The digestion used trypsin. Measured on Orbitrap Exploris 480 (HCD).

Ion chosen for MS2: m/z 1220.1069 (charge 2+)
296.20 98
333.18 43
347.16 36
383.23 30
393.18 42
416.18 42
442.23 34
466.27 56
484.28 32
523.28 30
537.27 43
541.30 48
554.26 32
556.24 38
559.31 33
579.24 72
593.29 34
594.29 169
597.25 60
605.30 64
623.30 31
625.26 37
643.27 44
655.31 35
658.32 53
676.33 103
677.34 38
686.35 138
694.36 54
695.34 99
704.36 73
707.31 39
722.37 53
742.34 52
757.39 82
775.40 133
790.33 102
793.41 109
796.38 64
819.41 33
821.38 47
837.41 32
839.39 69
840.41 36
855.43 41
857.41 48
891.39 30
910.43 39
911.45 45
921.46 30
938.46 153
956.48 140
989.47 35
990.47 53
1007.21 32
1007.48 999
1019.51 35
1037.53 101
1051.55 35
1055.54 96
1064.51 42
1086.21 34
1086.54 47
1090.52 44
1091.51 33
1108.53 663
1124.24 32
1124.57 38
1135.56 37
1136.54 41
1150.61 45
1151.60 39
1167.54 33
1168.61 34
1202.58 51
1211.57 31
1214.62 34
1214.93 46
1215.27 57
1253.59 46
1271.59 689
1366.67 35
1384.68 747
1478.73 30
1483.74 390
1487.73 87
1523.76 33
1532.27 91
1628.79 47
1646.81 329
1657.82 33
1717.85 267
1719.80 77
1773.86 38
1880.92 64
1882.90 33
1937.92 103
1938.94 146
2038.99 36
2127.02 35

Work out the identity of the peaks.
333.18	y3
537.27	y5
594.29	y6
695.34	y7
796.38	y8
910.43	y9
1007.48	y10
1108.53	y11
1271.59	y12
1384.68	y13
1483.74	y14
1646.81	y15
1717.85	y16
1880.92	y17
1937.92	y18
2038.99	y19
559.31	b6
722.37	b7
793.41	b8
956.48	b9
1055.54	b10
1168.61	b11
989.47	y10-H2O
990.47	y10-NH3
1090.52	y11-H2O
1091.51	y11-NH3
1253.59	y12-H2O
1366.67	y13-H2O
1628.79	y15-H2O
296.20	b3-H2O
383.23	b4-H2O
484.28	b5-H2O
541.30	b6-H2O
704.36	b7-H2O
775.40	b8-H2O
938.46	b9-H2O
1037.53	b10-H2O
1150.61	b11-H2O
1211.57	p-NH3^2
393.18	internal TGYA
1938.94	y18 isotope

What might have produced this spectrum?
1. VTLSTGYAYVLYTPNTTGGFDAK - almost certain

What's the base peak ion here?
It is y10 at m/z 1007.48: the last 10 residues (PNTTGGFDAK), charge 1+.

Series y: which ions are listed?
y3, y5, y6, y7, y8, y9, y10, y11, y12, y13, y14, y15, y16, y17, y18 and y19.

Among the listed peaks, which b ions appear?
b6, b7, b8, b9, b10 and b11.